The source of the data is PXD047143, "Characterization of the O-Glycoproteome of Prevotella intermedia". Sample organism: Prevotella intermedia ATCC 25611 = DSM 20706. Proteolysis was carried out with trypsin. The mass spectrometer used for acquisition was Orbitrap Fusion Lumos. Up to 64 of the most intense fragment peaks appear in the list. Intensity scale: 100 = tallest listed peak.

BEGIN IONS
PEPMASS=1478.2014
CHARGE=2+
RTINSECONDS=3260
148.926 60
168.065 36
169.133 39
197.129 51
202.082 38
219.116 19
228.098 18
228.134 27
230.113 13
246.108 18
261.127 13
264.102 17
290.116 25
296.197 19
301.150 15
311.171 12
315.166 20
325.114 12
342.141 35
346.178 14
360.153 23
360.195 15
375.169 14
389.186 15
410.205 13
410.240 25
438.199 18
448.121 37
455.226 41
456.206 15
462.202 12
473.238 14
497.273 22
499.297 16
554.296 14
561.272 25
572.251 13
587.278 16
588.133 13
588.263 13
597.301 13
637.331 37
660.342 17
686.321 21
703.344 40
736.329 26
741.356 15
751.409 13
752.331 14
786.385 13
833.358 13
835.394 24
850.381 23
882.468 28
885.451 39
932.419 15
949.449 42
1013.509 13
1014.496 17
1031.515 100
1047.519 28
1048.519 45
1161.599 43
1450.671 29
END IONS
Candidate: AAM(+15.99)VSNLM(+15.99)VVLC(+57.02)SESATQPVVNSGTLNM (confidence 90%)
PTMs: oxidation on M3, oxidation on M8 and carbamidomethylation on C12
Chemical formula: C121H207N33O44S4
Theoretical neutral mass: 2954.3858 Da
Precursor error: +0.8 ppm
Share of listed intensity explained: 50%
Measured neutral mass: 2954.388 Da
Stretches of unproven order: A1-M3, S5-L7, C12-Q18, P19-V20, N22-L26, N27-M28
Ions assigned: internal-SGT-H2O 228.098, internal-SGT 246.108, y2 264.102, b3 290.116, internal-PVV 296.197, internal-VSN 301.150, internal-SNL 315.166, internal-M(+15.99)VV 346.178, internal-NSGT 360.153, internal-LM(+15.99)V 360.195, internal-NLM(+15.99) 375.169, b4 389.186, internal-PVVN 410.240, internal-SNLM(+15.99) 462.202, internal-PVVNS 497.273, internal-PVVNSG 554.296, b6-H2O 572.251, b7-NH3 686.321, b7 703.344, y7 736.329, b8-CH4SO 786.385, b8-NH3 833.358, y8 835.394, b8 850.381, b9-CH4SO 885.451, b9-NH3 932.419, b9 949.449, y10-H2O 1013.509, y10-NH3 1014.496, y10 1031.515, b10 1048.519, b11 1161.599